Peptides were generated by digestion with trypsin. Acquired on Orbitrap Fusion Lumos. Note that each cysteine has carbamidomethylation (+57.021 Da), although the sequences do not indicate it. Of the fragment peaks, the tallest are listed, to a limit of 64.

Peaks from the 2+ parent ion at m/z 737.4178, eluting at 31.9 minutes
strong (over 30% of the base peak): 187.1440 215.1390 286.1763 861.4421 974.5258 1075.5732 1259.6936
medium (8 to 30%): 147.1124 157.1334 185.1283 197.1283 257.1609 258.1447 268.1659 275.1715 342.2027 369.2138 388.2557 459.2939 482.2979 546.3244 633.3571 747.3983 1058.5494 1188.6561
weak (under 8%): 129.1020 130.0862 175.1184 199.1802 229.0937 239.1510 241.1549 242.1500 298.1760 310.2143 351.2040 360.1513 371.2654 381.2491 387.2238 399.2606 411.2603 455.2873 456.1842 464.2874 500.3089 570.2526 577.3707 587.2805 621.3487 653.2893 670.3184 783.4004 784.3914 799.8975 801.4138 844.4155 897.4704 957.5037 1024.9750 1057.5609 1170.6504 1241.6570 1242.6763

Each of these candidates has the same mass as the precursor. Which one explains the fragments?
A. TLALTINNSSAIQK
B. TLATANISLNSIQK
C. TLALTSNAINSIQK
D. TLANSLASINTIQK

Answer: A
b and y ions that find a matching peak: 16 for A, 8 for B, 12 for C and 7 for D.

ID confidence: very strong
Labelled peaks: y1 (147.1124); y2 (275.1715); y3 (388.2557); y4 (459.2939); y5 (546.3244); y6 (633.3571); y7 (747.3983); y8 (861.4421); y9 (974.5258); y10 (1075.5732); y11 (1188.6561); y12 (1259.6936); b2 (215.1390); b3 (286.1763); b4 (399.2606); b5 (500.3089); y1-H2O (129.1020); y1-NH3 (130.0862); y2-H2O (257.1609); y2-NH3 (258.1447); y8-NH3 (844.4155); y9-NH3 (957.5037); y10-H2O (1057.5609); y10-NH3 (1058.5494); y11-H2O (1170.6504); y12-NH3 (1242.6763); y12-H2O^2 (621.3487); b2-H2O (197.1283); b3-H2O (268.1659); b4-H2O (381.2491); b5-H2O (482.2979); a2 (187.1440); a4 (371.2654); int(LA-CO) (157.1334); int(LA) (185.1283); int(NN) (229.0937); int(IQ) (242.1500); int(NSSA) (360.1513)